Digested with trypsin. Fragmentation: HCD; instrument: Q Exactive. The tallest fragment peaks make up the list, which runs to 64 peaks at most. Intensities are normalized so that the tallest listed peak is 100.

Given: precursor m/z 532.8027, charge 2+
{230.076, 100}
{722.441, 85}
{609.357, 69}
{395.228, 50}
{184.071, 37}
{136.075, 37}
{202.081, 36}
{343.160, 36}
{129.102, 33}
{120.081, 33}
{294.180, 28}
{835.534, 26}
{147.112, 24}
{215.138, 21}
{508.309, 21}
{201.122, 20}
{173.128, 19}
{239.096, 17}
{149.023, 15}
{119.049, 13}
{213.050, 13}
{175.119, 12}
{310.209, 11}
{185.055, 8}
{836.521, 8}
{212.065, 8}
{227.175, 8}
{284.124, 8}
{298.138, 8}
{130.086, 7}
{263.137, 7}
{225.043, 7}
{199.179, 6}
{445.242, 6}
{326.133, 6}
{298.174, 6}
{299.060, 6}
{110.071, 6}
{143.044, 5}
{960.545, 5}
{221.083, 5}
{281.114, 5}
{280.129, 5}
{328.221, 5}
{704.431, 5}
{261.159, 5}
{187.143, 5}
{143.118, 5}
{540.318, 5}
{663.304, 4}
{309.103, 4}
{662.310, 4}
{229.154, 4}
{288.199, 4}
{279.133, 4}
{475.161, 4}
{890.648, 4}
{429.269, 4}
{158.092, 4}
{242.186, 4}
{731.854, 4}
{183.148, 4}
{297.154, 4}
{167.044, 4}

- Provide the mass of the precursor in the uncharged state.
  1063.591 Da, obtained as 2 × (m/z − 1.00728).

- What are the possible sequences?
  NDIITITFK (99%)

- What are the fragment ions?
  230.076 = b2; 722.441 = y6; 609.357 = y5; 395.228 = y3; 202.081 = a2; 343.160 = b3; 129.102 = y1-H2O; 120.081 = imm(F); 294.180 = y2; 147.112 = y1; 215.138 = int(IT); 508.309 = y4; 213.050 = b2-NH3; 212.065 = b2-H2O; 227.175 = int(II); 130.086 = y1-NH3; 199.179 = int(II-CO); 326.133 = b3-NH3; 328.221 = int(IIT); 704.431 = y6-H2O; 187.143 = int(IT-CO); 429.269 = int(ITIT)

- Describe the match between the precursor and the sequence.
  m/z (calc) = 532.8030; error = -0.5 ppm.

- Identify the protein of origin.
  Myosin-I heavy chain (myoI, Q9U1M8, Dictyostelium discoideum), residues 1642 to 1650.

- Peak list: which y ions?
  y1, y2, y3, y4, y5 and y6.

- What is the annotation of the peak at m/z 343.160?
  The signal at m/z 343.160 is annotated b3: the first 3 residues (NDI), charge 1+.